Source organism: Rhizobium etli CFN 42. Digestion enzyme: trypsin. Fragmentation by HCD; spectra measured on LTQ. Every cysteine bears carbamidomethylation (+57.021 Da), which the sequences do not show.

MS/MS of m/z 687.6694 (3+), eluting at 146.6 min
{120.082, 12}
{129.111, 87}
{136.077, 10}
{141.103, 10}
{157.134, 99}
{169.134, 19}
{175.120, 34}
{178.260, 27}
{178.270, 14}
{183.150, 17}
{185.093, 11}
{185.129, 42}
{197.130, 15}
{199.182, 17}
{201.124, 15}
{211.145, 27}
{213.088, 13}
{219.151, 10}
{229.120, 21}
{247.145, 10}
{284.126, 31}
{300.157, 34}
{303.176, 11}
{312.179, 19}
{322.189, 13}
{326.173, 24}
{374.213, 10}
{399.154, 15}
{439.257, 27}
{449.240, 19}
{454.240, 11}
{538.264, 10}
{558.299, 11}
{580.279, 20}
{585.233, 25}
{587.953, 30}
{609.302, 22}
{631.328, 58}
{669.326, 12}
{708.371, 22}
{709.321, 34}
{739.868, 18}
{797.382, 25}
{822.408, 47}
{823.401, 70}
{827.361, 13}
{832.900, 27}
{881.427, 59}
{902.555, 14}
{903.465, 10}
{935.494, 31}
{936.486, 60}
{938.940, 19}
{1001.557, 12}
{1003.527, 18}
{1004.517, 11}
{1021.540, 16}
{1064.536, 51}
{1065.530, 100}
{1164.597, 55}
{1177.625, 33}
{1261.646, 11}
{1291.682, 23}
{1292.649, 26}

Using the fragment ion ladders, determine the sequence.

The precursor at m/z 687.6694 with charge 3+ has a neutral mass of 2059.986 Da.

Take water plus a proton (19.018) as the start and read the y series from the C-terminus:
y1 175.120: +156.102 = R
y2 312.179: +137.059 = H
y3 449.240: +137.061 = H
y4 580.279: +131.039 = M
y5 709.321: +129.042 = E
y6 822.408: +113.087 = L/I
y7 935.494: +113.086 = L/I
y8 1064.536: +129.042 = E
y9 1177.625: +113.089 = L/I
y10 1292.649: +115.024 = D
Last y ion to whole peptide (MH+): 768.34 = an unread stretch

b series, N-terminal residue first, counted from a proton (1.007):
b2 185.129: +184.122 = tentatively A + L/I, order unknown
b3 300.157: +115.028 = D

Between the cleavages of b 300.157 and y 1292.649, by the precursor mass: 469.19 = an unread stretch

Result: <184.122>D<469.19>DLELLEMHHR, incomplete where a mass is shown. L is written for L/I.

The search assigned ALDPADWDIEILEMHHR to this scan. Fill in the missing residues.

Gap 184.122 -> AL (184.121)
Gap 469.19 -> PADW (469.196)
Total: 2059.979 Da calculated, 2059.986 Da from the precursor.

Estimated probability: 99%
Ions assigned: 175.12 = y1 | 312.18 = y2 | 449.24 = y3 | 580.28 = y4 | 709.32 = y5 | 822.41 = y6 | 935.49 = y7 | 1064.54 = y8 | 1177.63 = y9 | 1292.65 = y10 | 739.87 = y11++ | 797.38 = y12++ | 832.90 = y13++ | 881.43 = y14++ | 587.95 = y14+++ | 938.94 = y15++ | 185.13 = b2 | 300.16 = b3 | 157.13 = a2 | 284.13 = internal-DPA | 326.17 = internal-LDP | 399.15 = internal-DPAD | 585.23 = internal-PADWD
Likely interfering peptide: LPVEIDVASEFR, 2+, precursor 687.87. Ions: 211.15 = b2 | 322.19 = y2 | 439.26 = b4 | 538.26 = y4 | 609.30 = y5 | 708.37 = y6 | 823.40 = y7 | 936.49 = y8 | 1065.53 = y9 | 1164.60 = y10 | 1261.65 = y11